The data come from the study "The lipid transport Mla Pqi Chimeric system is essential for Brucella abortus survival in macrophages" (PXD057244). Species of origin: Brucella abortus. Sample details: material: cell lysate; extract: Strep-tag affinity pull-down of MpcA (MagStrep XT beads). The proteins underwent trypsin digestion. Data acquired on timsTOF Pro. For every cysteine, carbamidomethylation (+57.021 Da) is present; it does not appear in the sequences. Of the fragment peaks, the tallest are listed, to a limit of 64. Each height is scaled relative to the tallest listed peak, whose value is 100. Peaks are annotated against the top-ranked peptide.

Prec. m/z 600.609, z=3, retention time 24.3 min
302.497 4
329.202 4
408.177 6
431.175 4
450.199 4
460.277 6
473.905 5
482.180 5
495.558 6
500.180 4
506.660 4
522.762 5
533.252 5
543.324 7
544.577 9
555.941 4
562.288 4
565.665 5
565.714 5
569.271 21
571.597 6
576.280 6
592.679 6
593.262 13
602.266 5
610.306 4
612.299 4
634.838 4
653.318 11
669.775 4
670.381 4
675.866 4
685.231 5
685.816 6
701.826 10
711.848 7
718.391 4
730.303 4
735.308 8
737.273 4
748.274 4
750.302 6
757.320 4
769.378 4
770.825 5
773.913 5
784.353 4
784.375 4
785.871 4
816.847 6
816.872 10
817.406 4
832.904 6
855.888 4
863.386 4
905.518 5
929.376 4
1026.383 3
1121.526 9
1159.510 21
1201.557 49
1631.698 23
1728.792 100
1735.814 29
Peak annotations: 1728.792 (y15), 1631.698 (y14), 544.577 (y14³⁺), 735.308 (b13²⁺), 460.277 (y4), 750.302 (b7), 576.280 (y10²⁺), 495.558 (y13³⁺), 770.825 (b14²⁺), 855.888 (y15-H2O²⁺), 1026.383 (b9)
Best hit: APFDM(ox)ATM(ox)EADKEAIK (prob. 98%)
Monoisotopic mass: 1798.8117 Da | Share of listed intensity explained: 32% | Backbone bonds with an ion: 9 of 15 | Source protein: Outer membrane protein assembly factor BamA (bamA, Q57CY5) | Position in protein: 135-150 | Residues whose order the peaks leave open: D4-A6, M8-E9, A10-K12, I15-K16